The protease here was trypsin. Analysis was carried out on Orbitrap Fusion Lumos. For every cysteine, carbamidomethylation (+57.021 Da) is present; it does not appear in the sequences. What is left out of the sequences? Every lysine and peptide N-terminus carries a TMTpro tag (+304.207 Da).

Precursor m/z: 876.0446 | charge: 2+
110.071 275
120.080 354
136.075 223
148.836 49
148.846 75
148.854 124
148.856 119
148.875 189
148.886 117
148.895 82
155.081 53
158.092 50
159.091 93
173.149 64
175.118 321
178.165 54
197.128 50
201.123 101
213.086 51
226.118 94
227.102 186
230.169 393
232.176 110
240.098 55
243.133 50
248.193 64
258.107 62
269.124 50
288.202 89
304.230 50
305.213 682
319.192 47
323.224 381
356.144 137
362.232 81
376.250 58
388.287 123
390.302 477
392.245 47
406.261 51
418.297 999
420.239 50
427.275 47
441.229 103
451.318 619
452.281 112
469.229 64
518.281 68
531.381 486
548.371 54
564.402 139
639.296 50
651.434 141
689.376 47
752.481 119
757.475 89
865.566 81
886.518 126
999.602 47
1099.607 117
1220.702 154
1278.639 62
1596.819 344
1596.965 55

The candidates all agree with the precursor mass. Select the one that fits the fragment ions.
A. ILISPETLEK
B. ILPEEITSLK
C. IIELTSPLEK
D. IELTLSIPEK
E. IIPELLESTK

The answer is B. b and y ions with a match: 4 for A, 11 for B, 4 for C, 2 for D and 5 for E.

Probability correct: 99%
Matched peaks: 305.213 (intact tag) | 356.144 (internal PEE) | 390.302 (a1+) | 418.297 (b1+) | 451.318 (y1+) | 469.229 (internal LPEE) | 531.381 (b2+) | 564.402 (y2+) | 651.434 (y3+) | 752.481 (y4+) | 757.475 (b4+) | 865.566 (y5+) | 886.518 (b5+) | 999.602 (b6+) | 1220.702 (y8+)